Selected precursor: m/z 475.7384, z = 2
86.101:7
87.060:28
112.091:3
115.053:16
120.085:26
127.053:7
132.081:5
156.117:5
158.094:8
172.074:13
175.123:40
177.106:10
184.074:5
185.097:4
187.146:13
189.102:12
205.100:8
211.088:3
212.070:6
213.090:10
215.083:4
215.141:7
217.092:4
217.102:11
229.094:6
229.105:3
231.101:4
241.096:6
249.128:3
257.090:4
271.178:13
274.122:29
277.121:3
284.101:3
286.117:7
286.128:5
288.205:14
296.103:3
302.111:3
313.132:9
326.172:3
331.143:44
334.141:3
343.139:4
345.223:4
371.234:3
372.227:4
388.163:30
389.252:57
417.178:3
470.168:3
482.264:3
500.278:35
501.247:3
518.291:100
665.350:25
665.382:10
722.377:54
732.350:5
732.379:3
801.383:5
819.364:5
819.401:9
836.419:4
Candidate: GGNGFETLR
Reliability: high
Molecular formula: C40H63N13O14 | Bond coverage: 6 of 8 | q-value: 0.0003 | Precursor neutral mass: 949.462 Da
Explained peaks: 518.291 [y4], 389.252 [y3], 722.377 [y6], 500.278 [y4-H2O], 665.350 [y5], 288.205 [y2], 271.178 [y2-NH3], 819.401 [y7-NH3], 158.094 [y1-NH3], 286.117 [b4], 229.094 [b3], 212.070 [b3-NH3], 836.419 [y7], 372.227 [y3-NH3], 371.234 [y3-H2O], 334.141 [internal GFE]

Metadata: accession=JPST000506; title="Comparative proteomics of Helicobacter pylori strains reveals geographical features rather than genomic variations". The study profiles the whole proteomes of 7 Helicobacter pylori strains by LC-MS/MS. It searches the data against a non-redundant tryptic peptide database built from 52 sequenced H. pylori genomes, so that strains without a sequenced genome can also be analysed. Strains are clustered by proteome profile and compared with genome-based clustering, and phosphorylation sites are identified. Experimental condition: organism: Helicobacter pylori. Digested with trypsin.